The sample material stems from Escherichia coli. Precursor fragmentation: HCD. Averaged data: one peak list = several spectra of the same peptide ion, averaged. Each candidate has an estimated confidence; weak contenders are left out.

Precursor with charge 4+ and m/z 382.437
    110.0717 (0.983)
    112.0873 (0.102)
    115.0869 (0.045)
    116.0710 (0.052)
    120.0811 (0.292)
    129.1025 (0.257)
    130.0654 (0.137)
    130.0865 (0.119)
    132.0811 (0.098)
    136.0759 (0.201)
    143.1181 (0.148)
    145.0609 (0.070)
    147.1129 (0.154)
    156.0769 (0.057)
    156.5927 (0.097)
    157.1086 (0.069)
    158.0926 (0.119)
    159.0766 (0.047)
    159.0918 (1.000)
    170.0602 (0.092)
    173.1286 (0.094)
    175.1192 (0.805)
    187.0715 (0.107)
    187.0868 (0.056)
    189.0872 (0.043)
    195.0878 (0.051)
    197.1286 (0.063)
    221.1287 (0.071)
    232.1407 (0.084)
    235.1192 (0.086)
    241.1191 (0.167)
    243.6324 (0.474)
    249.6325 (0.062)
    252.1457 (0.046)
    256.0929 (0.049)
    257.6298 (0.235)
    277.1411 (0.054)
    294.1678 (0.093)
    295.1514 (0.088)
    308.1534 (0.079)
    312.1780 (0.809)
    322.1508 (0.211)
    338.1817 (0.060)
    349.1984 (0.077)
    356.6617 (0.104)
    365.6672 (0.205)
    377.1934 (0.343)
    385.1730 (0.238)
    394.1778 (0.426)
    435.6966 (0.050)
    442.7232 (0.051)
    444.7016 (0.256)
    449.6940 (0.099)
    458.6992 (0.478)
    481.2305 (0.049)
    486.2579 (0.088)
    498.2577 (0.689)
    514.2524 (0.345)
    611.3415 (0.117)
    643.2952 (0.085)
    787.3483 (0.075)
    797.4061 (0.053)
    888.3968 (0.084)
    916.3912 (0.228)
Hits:
1. RYGHESGEIWHR (very high)
Theoretical neutral mass: 1525.7175 Da
Species: Escherichia coli
Annotation: 175.1192: y1+ +R | 312.1780: y2+ +H | 156.5927: y2++ | 498.2577: y3+ +W | 249.6325: y3++ | 611.3415: y4+ +I | 797.4061: y6+ +GE | 442.7232: y7++ +S | 377.1934: b3+ +RYG | 514.2524: b4+ +H | 257.6298: b4++ | 643.2952: b5+ +E | 322.1508: b5++ | 365.6672: b6++ +S | 787.3483: b7+ +G | 394.1778: b7++ | 916.3912: b8+ +E | 458.6992: b8++ | 157.1086: y1-H2O+ | 158.0926: y1-NH3+ | 294.1678: y2-H2O+ | 295.1514: y2-NH3+ | 481.2305: y3-NH3+ | 241.1191: y3-NH3++ | 356.6617: b6-H2O++ | 385.1730: b7-H2O++ | 449.6940: b8-H2O++ | 349.1984: a3+ | 486.2579: a4+ | 888.3968: a8+ | 145.0609: int(SG) | 159.0766: int(GE-CO) | 187.0715: int(GE) | 195.0878: int(GH) | 110.0717: Imm-H | 112.0873: Imm-R-NH3 | 136.0759: Imm-Y | 159.0918: Imm-W